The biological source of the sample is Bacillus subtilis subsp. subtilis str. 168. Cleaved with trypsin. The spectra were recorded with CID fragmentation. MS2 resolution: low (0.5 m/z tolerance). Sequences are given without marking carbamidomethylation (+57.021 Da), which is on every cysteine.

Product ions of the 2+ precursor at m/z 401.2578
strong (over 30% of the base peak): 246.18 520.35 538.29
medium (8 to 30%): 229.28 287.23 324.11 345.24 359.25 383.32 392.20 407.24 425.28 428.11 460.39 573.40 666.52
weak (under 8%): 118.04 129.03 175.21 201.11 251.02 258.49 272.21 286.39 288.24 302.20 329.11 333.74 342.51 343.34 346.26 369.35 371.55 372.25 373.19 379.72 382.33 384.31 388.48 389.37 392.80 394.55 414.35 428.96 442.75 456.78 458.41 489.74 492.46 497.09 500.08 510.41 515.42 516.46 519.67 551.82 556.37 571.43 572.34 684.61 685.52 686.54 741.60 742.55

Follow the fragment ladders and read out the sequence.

With m/z 401.2578 and charge 2+, the precursor has a neutral mass of 800.501 Da.

y ions: C-terminus first, starting mass water plus a proton (19.018):
y1 118.04: +99.02 = V
y2 246.18: +128.14 = K/Q
y3 359.25: +113.07 = L/I
y4 460.39: +101.14 = T
y5 573.40: +113.01 = L/I
MH+ minus the last y ion: 228.11 = a gap (could be D + L/I, or E + V, or M + P, or N + N, in either order)

b series, reading in from the N-terminus, initial value a proton (1.007):
b2 229.28: +228.27 = a gap (could be D + L/I, or E + V, or M + P, or N + N, in either order)
b? 684.61: +455.33 = a gap that this step does not resolve
Spacing between the final b ion and MH+ minus water: 98.89 = V

Combined: {228.27}LTL(K/Q)V. These steps give only the mass of each gap. I and L are not distinguished.

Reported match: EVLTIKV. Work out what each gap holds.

EV weighs 228.111, for the gap of 228.27.
Calculated mass 800.501 Da; observed 800.501 Da.

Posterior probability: 95%
Fragment ions:
118.04,y1
201.11,a2
229.28,b2
246.18,y2
287.23,y5^2
324.11,b3-H2O
359.25,y3
392.20,precursor-H2O^2
425.28,b4-H2O
460.39,y4
538.29,b5-H2O
573.40,y5
666.52,b6-H2O
684.61,b6
685.52,b6 isotope